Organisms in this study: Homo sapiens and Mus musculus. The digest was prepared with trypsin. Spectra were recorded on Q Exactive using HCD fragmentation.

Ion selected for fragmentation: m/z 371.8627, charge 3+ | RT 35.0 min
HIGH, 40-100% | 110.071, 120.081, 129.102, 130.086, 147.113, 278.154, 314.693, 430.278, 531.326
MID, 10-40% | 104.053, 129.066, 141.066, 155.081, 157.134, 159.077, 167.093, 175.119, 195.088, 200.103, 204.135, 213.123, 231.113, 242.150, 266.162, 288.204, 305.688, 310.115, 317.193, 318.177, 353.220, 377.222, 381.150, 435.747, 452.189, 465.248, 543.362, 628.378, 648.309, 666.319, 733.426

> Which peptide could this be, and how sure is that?
ADGHAATLVMK
ID confidence: confident

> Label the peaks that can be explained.
104.05 Imm-M
110.07 Imm-H
129.10 y1-H2O+
130.09 y1-NH3+
147.11 y1+
159.08 a2+
278.15 y2+
310.12 internal-DGH
377.22 y3+
381.15 b4+
435.75 y8++
452.19 b5+
733.43 y7+

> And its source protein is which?
Conserved oligomeric Golgi complex subunit 7 (COG7, P83436, Homo sapiens), residues 33 to 43 (not unique: other genes encoding it, 1).

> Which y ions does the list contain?
y1, y2, y3, y7 and y8.

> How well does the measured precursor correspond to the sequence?
Calculated m/z 371.8622 implies an error of +1.3 ppm.

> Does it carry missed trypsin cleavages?
No missed cleavages.